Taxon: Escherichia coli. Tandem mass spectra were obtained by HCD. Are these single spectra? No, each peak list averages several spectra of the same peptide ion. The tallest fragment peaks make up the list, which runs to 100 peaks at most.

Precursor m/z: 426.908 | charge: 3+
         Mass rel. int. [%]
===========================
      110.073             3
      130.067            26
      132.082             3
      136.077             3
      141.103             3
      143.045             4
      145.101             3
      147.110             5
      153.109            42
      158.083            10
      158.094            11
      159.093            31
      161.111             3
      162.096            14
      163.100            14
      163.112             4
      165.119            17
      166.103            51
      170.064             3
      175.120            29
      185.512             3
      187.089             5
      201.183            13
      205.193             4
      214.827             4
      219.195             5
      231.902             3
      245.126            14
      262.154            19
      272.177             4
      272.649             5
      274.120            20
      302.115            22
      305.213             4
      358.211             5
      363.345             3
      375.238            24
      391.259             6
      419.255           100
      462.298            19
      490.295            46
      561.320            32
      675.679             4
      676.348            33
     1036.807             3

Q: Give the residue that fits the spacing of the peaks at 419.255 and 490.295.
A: The separation is 71.040, consistent with alanine (A) at residue mass 71.037.

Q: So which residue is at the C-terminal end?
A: Arginine (R).

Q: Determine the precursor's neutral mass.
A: 1277.702 Da; that is (m/z − 1.00728) times 3.

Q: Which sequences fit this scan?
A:
1) (+304.21)-NAIDWLSR (confidence 99%)

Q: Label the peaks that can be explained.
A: y1-NH3 158.094, imm. W 159.093, y1 175.120, y2-NH3 245.126, y2 262.154, y4-NH3++ 272.649, int DW-CO 274.120, int DW 302.115, intact tag 305.213, y3-NH3 358.211, y3 375.238, b1 419.255, a2 462.298, b2 490.295, y4 561.320, y5 676.348